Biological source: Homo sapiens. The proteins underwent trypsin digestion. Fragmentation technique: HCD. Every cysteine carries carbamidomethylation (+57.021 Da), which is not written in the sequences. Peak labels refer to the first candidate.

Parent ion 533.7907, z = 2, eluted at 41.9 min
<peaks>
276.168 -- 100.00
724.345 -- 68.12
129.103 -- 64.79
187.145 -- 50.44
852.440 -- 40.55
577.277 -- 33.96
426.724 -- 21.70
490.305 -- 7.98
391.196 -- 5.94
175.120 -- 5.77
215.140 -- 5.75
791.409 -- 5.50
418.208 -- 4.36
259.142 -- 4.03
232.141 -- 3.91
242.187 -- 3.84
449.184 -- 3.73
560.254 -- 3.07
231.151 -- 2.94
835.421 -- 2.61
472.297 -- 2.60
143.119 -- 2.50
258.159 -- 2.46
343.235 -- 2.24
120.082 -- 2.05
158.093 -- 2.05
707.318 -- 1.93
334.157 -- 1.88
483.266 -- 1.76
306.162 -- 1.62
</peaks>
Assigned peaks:
m/z 175.12: y1
m/z 276.17: y2
m/z 391.20: y3
m/z 577.28: y4
m/z 724.35: y5
m/z 852.44: y6
m/z 426.72: y6(2+)
m/z 483.27: y7(2+)
m/z 215.14: b2
m/z 343.24: b3
m/z 490.31: b4
m/z 791.41: b6
m/z 158.09: y1-17
m/z 258.16: y2-18
m/z 259.14: y2-17
m/z 560.25: y4-17
m/z 707.32: y5-17
m/z 835.42: y6-17
m/z 418.21: y6-17(2+)
m/z 472.30: b4-18
m/z 187.15: a2
m/z 242.19: int. LK
m/z 306.16: int. FW-28
m/z 334.16: int. FW
m/z 449.18: int. FWD
m/z 120.08: immonium F
Peptide matches:
* TLKFWDTR, confident, 99%
Calculated mass: 1065.5607 Da | Explained intensity: 84% | Source protein: mRNA export factor RAE1 (RAE1, P78406) | Species: Homo sapiens | Measured neutral mass: 1065.567 Da | Residues whose order the peaks leave open: none